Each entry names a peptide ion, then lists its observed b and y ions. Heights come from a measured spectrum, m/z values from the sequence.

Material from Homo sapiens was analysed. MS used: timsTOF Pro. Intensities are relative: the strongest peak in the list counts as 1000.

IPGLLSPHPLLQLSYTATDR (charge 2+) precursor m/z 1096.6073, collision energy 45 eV
268.166  434 <b3>
381.250  434 <b4>
391.194  1000 <y3>
462.231  453 <y4>
494.334  245 <b5>
581.366  509 <b6>
815.477  792 <b8>
912.530  189 <b9>
1054.516  812 <y9>
1266.757  189 <b12>
1698.881  208 <y15>

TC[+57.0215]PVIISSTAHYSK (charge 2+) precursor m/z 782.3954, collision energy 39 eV
262.086  438 <b2>
397.208  387 <y3>
458.207  788 <b4>
534.267  587 <y4>
571.291  425 <b5>
605.304  700 <y5>
684.375  125 <b6>
793.384  325 <y7>
880.416  387 <y8>
993.500  663 <y9>
1106.584  325 <y10>
1205.652  1000 <y11>
1302.705  150 <y12>

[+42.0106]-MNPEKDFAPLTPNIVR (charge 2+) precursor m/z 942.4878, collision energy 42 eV
288.101  1000 <b2>
385.154  566 <b3>
514.197  301 <b4>
598.367  542 <y5>
699.415  675 <y6>
757.319  458 <b6>
904.387  325 <b7>
909.552  868 <y8>
975.424  494 <b8>
980.589  566 <y9>
1127.657  650 <y10>
1185.561  265 <b10>
1242.684  169 <y11>
1370.779  385 <y12>

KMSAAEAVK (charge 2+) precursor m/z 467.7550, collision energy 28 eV
317.218  651 <y3>
517.298  561 <y5>
588.335  727 <y6>
675.367  394 <y7>
689.329  1000 <b7>
788.397  182 <b8>
806.408  727 <y8>

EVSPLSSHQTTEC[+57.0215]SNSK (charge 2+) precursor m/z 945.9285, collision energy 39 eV
316.150  477 <b3>
348.188  535 <y3>
413.203  1000 <b4>
595.250  837 <y5>
926.388  163 <y8>
1478.654  279 <y13>

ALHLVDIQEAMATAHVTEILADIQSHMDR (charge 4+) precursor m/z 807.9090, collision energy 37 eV
290.146  376 <y2>
322.187  1000 <b3>
323.142  792 <y5 2+>
325.187  119 <b6 2+>
387.172  723 <y6 2+>
421.186  99 <y3>
435.271  485 <b4>
443.714  693 <y7 2+>
501.227  238 <y8 2+>
534.340  99 <b5>
545.798  584 <b10 2+>
558.245  822 <y4>
593.288  109 <y10 2+>
611.318  99 <b11 2+>
645.277  901 <y5>
646.837  218 <b12 2+>
649.367  109 <b6>
649.830  465 <y11 2+>
697.361  119 <b13 2+>
714.351  653 <y12 2+>
762.451  346 <b7>
764.875  228 <y13 2+>
773.336  1000 <y6>
801.409  564 <b15 2+>
814.409  713 <y14 2+>
850.943  228 <b16 2+>
882.939  396 <y15 2+>
886.420  109 <y7>
890.509  396 <b8>
965.988  327 <b18 2+>
968.981  99 <y17 2+>
1001.447  297 <y8>
1004.499  109 <y18 2+>
1019.552  693 <b9>
1022.530  109 <b19 2+>
1070.020  673 <y19 2+>
1072.484  416 <y9>
1079.072  99 <b20 2+>
1090.589  327 <b10>
1105.538  109 <y20 2+>
1114.591  346 <b21 2+>
1170.060  248 <y21 2+>
1172.104  257 <b22 2+>
1185.568  525 <y10>